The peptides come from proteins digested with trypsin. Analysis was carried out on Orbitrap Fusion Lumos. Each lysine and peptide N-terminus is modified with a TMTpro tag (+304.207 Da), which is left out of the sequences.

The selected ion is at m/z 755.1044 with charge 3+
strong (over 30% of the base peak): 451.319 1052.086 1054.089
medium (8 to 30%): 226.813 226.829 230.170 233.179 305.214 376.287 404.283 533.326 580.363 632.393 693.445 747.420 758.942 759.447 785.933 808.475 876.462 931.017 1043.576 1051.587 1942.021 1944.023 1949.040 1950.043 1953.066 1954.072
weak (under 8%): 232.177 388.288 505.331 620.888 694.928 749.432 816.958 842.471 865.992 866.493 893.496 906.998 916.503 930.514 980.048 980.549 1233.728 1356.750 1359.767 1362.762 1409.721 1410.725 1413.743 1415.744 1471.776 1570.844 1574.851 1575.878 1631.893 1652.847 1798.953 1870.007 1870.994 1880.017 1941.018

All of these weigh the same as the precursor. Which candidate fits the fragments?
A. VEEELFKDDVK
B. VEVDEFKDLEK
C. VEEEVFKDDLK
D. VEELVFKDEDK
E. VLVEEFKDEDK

Choice B, VEVDEFKDLEK. Matched b and y ions by option: 6 for A, 18 for B, 6 for C, 6 for D and 4 for E.

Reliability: confident, 99%
Fragment assignments:
305.21 intact tag
376.29 a1
404.28 b1
451.32 y1
505.33 a2
533.33 b2
580.36 y2
620.89 y5(2+)
632.39 b3
693.45 y3
747.42 b4
749.43 prec-17(3+)
758.94 y7(2+)
759.45 y7(2+) iso1
785.93 b8(2+)
808.48 y4
842.47 b9(2+)
865.99 y9(2+)
866.49 y9(2+) iso1
876.46 b5
907.00 b10(2+)
930.51 y10(2+)
931.02 y10(2+) iso1
1570.84 b8
1631.89 y8